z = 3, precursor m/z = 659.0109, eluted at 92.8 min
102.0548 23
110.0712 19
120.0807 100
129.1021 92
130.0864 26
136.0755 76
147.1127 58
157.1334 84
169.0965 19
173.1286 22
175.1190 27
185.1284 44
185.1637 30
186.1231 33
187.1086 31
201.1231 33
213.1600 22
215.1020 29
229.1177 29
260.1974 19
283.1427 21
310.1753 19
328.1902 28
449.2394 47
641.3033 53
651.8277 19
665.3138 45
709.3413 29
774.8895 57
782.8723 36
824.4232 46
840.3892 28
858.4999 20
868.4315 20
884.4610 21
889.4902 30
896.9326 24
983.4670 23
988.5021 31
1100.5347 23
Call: VDIVSTFLGAHAVPEEYK
Confidence: 90%
Modified residues: none | Calculated monoisotopic mass: 1974.0098 Da | Precursor error: +0.5 ppm | Intensity explained: 50% | Backbone bonds with an ion: 7 of 17 | Organism: Bacteroides intestinalis | Order taken from the database: V1-D2, S5-L8, G9-V13, P14-E16
What each peak is:
102.0548  Imm-E
110.0712  Imm-H
120.0807  Imm-F
129.1021  y1-H2O
130.0864  y1-NH3
136.0755  Imm-Y
147.1127  y1
187.1086  a2
215.1020  b2
310.1753  y2
328.1902  b3
449.2394  internal STFL
665.3138  y5
774.8895  y14++
824.4232  y15++
1100.5347  y10

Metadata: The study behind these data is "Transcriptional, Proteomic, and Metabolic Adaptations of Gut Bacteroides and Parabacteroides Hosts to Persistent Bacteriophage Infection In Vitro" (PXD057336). The digestion used trypsin. Instrument: Orbitrap Exploris 480, HCD.